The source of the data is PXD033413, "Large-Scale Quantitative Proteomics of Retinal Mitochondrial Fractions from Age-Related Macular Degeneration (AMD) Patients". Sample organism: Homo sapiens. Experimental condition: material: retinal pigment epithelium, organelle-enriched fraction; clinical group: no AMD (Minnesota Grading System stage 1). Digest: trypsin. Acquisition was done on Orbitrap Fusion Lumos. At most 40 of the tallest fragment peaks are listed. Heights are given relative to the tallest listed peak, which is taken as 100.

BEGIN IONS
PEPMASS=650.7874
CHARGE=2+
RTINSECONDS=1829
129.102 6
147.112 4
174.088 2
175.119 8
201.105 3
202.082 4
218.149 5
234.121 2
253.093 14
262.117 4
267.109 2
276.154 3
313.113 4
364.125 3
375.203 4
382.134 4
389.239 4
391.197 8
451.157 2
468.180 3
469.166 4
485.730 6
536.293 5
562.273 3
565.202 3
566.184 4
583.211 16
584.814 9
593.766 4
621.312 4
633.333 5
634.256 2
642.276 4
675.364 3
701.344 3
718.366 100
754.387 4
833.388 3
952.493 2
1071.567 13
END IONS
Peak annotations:
174.088,a_2
175.119,y_1
202.082,b_2
253.093,HD internal
267.109,EH internal
313.113,b_3-H2O
364.125,EHD-H2O internal
382.134,EHD internal
451.157,b_4-NH3
468.180,b_4
469.166,SEHD internal
485.730,y_7(2+)
565.202,b_5-H2O
566.184,b_5-NH3
583.211,b_5
593.766,y_9(2+)
621.312,y_4
642.276,p-NH3(2+)
701.344,y_5-NH3
718.366,y_5
833.388,y_6
Putative peptide: NSEHDPPYWR (0.99)
Elemental formula: C58H77N17O18
Mass error: -2.3 ppm
Share of listed intensity explained: 69%
Protein match: Mannosyl-oligosaccharide glucosidase (MOGS, Q13724)
Position in protein: 742-751
Species: Homo sapiens
Neutral mass: 1299.560 Da
Residues whose order the peaks leave open: P7-W9